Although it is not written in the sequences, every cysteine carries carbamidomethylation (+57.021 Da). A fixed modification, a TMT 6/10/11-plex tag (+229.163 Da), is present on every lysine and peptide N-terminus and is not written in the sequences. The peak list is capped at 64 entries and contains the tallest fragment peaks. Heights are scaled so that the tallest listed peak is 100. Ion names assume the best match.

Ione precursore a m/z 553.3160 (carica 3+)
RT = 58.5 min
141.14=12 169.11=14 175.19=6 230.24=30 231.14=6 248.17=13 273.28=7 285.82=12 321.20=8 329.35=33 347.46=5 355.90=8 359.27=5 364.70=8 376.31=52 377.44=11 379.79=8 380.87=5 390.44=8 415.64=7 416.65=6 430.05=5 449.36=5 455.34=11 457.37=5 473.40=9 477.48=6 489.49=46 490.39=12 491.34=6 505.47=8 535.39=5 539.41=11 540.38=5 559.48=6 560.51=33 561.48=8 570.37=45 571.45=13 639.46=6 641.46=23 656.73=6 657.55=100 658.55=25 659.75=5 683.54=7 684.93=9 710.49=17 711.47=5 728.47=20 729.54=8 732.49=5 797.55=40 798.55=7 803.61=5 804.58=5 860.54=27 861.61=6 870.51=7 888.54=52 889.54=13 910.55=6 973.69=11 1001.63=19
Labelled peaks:
mz,ion
285.82,b3++
329.35,y4++
355.90,b5-H2O++
364.70,b5++
376.31,y1
377.44,y1 13C
455.34,b2
489.49,y2
490.39,y2 13C
560.51,y3
561.48,y3 13C
570.37,b3
571.45,b3 13C
639.46,y4-H2O
641.46,b4
657.55,y4
658.55,y4 13C
710.49,b5-H2O
728.47,b5
729.54,b5 13C
870.51,b6-H2O
888.54,b6
889.54,b6 13C
1001.63,b7
Sequence: PQDASCLPALK
Reliability: 0.99
Elemental formula: C67[13C]8H126N16[15N]2O21S
Theoretical neutral mass: 1656.9275 Da
Explained intensity: 62%
Protein: Presequence protease, mitochondrial (PITRM1, Q5JRX3)
Residues: 551-561
Taxon: Homo sapiens
Stretches of unproven order: P1-Q2

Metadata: Organism of origin: Homo sapiens. Proteolysis: trypsin. Spectra were recorded on Orbitrap Fusion using HCD fragmentation. Fragment tolerance: 0.5 m/z.